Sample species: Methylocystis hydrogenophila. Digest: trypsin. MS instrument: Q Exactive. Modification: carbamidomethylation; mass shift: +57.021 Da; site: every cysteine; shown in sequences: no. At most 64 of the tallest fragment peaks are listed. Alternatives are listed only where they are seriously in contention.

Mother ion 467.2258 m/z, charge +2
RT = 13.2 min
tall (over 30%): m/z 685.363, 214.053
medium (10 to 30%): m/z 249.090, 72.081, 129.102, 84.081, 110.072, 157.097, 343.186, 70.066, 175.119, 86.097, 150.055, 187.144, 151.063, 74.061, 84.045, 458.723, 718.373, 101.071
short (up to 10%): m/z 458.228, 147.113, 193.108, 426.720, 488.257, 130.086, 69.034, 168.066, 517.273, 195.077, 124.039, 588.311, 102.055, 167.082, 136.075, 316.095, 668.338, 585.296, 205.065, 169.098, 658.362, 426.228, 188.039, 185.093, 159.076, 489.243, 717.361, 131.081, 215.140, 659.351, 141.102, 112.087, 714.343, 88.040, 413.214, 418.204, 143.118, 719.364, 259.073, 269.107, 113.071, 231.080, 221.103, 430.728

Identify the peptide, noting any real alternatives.
#1 TM[Oxidation]PAVNER, near certain

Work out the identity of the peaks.
685.363 is y6; 249.090 is b2; 72.081 is V immonium; 343.186 is y6 2+; 70.066 is P immonium; 175.119 is y1; 74.061 is a1; 84.045 is E-H2O immonium; 517.273 is y4; 588.311 is y5; 102.055 is E immonium; 668.338 is y6-NH3; 185.093 is b2-CH4SO; 112.087 is R-NH3 immonium; 418.204 is y3; 231.080 is b2-H2O